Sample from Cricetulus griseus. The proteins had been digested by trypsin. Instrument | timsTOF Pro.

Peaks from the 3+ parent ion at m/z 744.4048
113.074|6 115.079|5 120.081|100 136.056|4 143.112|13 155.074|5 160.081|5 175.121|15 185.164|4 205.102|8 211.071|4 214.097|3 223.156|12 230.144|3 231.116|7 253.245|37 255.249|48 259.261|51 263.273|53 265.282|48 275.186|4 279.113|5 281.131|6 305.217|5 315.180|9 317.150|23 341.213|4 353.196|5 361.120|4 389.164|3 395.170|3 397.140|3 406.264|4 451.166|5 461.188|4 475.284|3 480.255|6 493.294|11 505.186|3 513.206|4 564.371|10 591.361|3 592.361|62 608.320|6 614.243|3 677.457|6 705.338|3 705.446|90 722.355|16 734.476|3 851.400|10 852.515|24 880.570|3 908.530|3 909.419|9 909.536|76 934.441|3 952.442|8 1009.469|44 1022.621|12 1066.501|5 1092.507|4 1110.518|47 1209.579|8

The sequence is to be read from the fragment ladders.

Neutral mass 2230.193 Da (precursor m/z 744.4048, 3+).

y series from the C-terminal end, starting value H2O + H+ (19.018):
y1 175.121: +156.103 = R
y ion 480.255: +305.134 = a gap (residues unknown)
y ion 608.320: +128.065 = Q
y ion 722.355: +114.035 = N
y ion 851.400: +129.045 = E
y ion 952.442: +101.042 = T
y ion 1009.469: +57.027 = G
y ion 1110.518: +101.049 = T
y ion 1209.579: +99.061 = V
Delta (MH+ - last y): 1021.62 = a gap (residues unknown)

b ladder (N-terminus first), start = proton (1.007):
b1 406.264: +405.257 = T with the terminal +304.21
b2 493.294: +87.030 = S
b3 592.361: +99.067 = V
b4 705.446: +113.085 = L/I
b5 852.515: +147.069 = F
b6 909.536: +57.021 = G
b7 1022.621: +113.085 = L/I

What the steps support is (tmtpro)-TSVLFGLVTGTENQ{305.134}R; they leave the rest open. L is written for L/I.

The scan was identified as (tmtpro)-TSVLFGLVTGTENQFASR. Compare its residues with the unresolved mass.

FAS accounts for the 305.134 gap (calc. 305.138).
The peptide's calculated mass is 2230.192 Da.

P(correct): 99%
Ion assignments:
- 175.121: y1+
- 480.255: y4+
- 608.320: y5+
- 722.355: y6+
- 851.400: y7+
- 952.442: y8+
- 1009.469: y9+
- 1110.518: y10+
- 1209.579: y11+
- 406.264: b1+
- 493.294: b2+
- 592.361: b3+
- 705.446: b4+
- 852.515: b5+
- 909.536: b6+
- 1022.621: b7+
- 315.180: y3-H2O+
- 705.338: y6-NH3+
- 934.441: y8-H2O+
- 1092.507: y10-H2O+
- 475.284: b2-H2O+
- 564.371: a3+
- 389.164: internal TGTE
- 120.081: imm. F
- 305.217: whole tag